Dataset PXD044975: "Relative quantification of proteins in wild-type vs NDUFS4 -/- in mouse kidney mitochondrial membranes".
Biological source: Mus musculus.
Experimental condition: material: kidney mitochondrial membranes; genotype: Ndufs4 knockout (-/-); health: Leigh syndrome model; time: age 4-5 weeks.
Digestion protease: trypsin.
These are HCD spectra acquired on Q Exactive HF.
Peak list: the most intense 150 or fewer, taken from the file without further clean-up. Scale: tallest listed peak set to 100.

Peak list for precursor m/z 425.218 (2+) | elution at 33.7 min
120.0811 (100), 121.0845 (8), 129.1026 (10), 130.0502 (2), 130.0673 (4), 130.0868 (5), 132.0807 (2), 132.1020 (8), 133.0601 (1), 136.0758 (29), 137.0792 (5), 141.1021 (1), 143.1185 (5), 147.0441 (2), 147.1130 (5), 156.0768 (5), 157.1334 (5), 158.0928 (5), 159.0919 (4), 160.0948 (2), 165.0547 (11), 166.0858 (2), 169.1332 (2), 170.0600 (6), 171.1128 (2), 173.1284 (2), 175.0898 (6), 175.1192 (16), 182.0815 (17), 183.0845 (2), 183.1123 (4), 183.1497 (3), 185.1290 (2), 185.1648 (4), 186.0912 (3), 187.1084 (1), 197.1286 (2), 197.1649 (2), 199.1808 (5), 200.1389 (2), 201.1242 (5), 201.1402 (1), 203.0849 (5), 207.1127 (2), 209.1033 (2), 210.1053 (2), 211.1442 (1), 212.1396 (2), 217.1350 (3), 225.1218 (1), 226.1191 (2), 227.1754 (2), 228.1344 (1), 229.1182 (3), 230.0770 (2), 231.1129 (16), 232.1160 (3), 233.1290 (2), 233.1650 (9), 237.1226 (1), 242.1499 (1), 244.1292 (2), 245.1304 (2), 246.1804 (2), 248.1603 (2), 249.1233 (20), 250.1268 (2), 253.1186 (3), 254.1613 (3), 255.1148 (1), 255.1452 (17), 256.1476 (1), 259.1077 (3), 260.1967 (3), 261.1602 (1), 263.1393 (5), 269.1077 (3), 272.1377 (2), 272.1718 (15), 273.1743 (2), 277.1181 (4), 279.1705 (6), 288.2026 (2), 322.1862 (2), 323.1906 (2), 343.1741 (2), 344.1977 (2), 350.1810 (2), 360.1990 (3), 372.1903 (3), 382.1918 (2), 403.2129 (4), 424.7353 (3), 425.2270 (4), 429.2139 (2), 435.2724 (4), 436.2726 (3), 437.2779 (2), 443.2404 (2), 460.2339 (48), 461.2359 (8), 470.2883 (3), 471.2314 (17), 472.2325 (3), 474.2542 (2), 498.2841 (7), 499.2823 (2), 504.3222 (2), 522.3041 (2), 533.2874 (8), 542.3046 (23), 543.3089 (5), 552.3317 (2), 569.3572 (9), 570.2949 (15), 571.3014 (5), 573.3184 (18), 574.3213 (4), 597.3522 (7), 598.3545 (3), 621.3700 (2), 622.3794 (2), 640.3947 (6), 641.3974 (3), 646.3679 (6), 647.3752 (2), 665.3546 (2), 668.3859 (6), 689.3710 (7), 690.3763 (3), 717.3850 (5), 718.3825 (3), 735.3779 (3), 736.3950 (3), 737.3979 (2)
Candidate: EFIGMPR
Est. probability: 0.98
Calculated mass: 848.4215 Da
Explained intensity: 37%
Cleavages seen: 5 of 6
Species: Mus musculus
Cleavage: one end was not made by the enzyme
Assignments:
120.0811: imm(F)
460.2339: y4
249.1233: a2
573.3184: y5
255.1452: y2-NH3
175.1192: y1
272.1718: y2
121.0845: imm(F) isotope
461.2359: y4 isotope
158.0928: y1-NH3
574.3213: y5 isotope
277.1181: b2
403.2129: y3
259.1077: b2-H2O
372.1903: b3-H2O
254.1613: y2-H2O
273.1743: y2 isotope
429.2139: b4-H2O
250.1268: a2 isotope
256.1476: y2-NH3 isotope